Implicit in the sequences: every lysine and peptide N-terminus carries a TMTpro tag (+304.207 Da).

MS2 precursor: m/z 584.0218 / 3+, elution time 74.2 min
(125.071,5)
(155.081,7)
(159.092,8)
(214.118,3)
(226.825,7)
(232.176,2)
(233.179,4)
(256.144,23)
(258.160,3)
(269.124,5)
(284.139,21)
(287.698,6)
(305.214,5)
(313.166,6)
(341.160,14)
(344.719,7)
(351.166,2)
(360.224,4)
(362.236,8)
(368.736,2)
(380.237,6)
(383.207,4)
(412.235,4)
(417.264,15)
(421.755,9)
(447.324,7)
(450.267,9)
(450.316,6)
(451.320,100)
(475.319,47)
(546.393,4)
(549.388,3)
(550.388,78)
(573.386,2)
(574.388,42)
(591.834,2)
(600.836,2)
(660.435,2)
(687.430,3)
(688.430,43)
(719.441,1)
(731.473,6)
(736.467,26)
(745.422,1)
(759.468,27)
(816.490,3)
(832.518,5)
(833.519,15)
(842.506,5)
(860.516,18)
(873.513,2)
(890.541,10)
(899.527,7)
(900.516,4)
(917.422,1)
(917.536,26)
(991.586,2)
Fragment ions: int. GP 155.081, W immonium 159.092, int. VN 214.118, int. PW-CO 256.144, int. PW 284.139, intact tag 305.214, int. GPW 341.160, y_3-NH3++ 360.224, b_1+ 362.236, y_3++ 368.736, int. PWV 383.207, y_4++ 417.264, a_2+ 447.324, y_1+ 451.320, b_2+ 475.319, a_3+ 546.393, y_2+ 550.388, b_3+ 574.388, a_4+ 660.435, b_4+ 688.430, y_3-NH3+ 719.441, a_5+ 731.473, y_3+ 736.467, b_5+ 759.468, y_4-NH3+ 816.490, a_6+ 832.518, y_4+ 833.519, b_6-H2O+ 842.506, b_6+ 860.516, y_5-NH3+ 873.513, y_5+ 890.541, b_7-H2O+ 899.527, b_7-NH3+ 900.516, b_7+ 917.536, y_6+ 991.586
Best hit: GLVNATGPWVK, 99%
Mods: only the fixed ones
Molecular formula: C69[13C]14H134N16[15N]4O20
Calculated mass: 1749.0434 Da
Mass error: +0.1 ppm
Bond coverage: 10 of 10

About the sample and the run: Digestion: trypsin. The peptides were measured on Orbitrap Fusion Lumos.